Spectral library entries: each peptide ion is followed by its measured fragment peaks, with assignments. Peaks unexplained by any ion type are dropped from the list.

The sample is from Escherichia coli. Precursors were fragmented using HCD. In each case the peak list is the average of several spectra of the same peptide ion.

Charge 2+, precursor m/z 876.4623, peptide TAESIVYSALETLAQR
(1450.802 17%) y13+
(1250.683 81%) y11+
(1151.614 100%) y10+
(988.549 68%) y9+
(901.517 33%) y8+
(830.478 30%) y7+
(717.394 24%) y6+
(588.351 23%) y5+
(583.312 10%) b6-H2O+
(502.254 12%) b5+
(487.302 12%) y4+
(484.244 33%) b5-H2O+
(474.261 12%) a5+
(414.238 33%) internal TLAQ
(389.170 24%) b4+
(374.217 21%) y3+
(371.159 44%) b4-H2O+
(302.138 21%) b3+
(201.125 16%) internal SI
(201.089 11%) internal AE
(175.120 32%) y1+
(173.130 8%) internal SI-CO
(173.094 46%) b2+
(145.098 23%) a2+
(136.077 27%) imm Y
How sure: 99%